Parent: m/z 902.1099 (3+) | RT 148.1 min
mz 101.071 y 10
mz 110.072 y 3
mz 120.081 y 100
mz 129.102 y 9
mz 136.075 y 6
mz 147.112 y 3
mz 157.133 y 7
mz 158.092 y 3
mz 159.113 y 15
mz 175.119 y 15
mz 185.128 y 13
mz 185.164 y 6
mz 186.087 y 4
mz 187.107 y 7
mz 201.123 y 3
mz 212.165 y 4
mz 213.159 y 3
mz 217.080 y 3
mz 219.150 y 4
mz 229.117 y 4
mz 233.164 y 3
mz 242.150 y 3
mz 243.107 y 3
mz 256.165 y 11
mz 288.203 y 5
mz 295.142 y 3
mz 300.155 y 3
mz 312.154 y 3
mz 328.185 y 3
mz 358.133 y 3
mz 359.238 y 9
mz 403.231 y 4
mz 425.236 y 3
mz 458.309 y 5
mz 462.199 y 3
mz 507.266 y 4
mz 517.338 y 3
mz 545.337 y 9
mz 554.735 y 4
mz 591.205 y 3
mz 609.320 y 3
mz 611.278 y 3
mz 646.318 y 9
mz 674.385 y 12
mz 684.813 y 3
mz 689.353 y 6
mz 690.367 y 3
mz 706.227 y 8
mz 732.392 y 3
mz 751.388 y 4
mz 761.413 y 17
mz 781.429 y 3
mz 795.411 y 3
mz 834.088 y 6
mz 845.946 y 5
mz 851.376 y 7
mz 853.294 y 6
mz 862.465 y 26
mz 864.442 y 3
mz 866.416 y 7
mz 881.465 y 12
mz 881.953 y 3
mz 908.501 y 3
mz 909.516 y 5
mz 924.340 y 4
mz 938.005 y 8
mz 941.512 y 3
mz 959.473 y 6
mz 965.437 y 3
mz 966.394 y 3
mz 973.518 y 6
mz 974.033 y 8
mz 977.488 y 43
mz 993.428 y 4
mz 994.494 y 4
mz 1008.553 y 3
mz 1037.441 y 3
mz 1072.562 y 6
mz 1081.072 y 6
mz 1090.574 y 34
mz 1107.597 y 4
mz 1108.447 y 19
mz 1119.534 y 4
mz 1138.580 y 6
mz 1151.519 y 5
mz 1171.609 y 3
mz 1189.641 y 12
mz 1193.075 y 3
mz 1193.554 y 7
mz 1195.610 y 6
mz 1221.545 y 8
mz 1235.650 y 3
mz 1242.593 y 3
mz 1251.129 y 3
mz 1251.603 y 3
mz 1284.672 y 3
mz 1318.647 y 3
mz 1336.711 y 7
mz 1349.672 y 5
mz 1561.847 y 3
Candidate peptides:
* AIAFQDC(triox)PVDLFFVLDTSESVALR, very likely
Mass error: -0.9 ppm
Explained intensity: 64%
Cleavages seen: 19 of 23
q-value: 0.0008
Fragment annotation: imm. Q (101.07) | imm. F (120.08) | a2 (157.13) | y1-17 (158.09) | internal SV-28 (159.11) | y1 (175.12) | b2 (185.13) | internal VL-28 (185.16) | internal SV (187.11) | internal DL-28 (201.12) | internal VL (213.16) | internal DT (217.08) | internal DL (229.12) | b3 (256.17) | y2 (288.20) | internal FF (295.14) | internal PVD (312.15) | internal VDL (328.19) | y3 (359.24) | b4 (403.23) | internal PVDL (425.24) | y4 (458.31) | internal AFQD (462.20) | y5 (545.34) | b6 (646.32) | y6 (674.39) | y7 (761.41) | y8 (862.47) | y9-18 (959.47) | a9 (965.44) | y9 (977.49) | b9 (993.43) | y10-18 (1072.56) | y10 (1090.57) | b10 (1108.45) | y11 (1189.64) | a11 (1193.55) | b11 (1221.55) | y22-18^2 (1251.60) | y12 (1336.71)

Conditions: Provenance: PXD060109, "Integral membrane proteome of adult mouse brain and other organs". The sample was obtained from Mus musculus. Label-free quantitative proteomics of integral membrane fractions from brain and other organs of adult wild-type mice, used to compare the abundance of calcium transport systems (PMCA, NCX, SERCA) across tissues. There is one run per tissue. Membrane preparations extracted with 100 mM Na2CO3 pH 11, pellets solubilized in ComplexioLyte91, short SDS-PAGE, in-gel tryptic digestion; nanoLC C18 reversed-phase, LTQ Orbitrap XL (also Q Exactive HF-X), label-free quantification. Sample details: genotype: wild type; material: bladder; extract: integral membrane fraction (carbonate-extracted); time: adult. Digested with trypsin.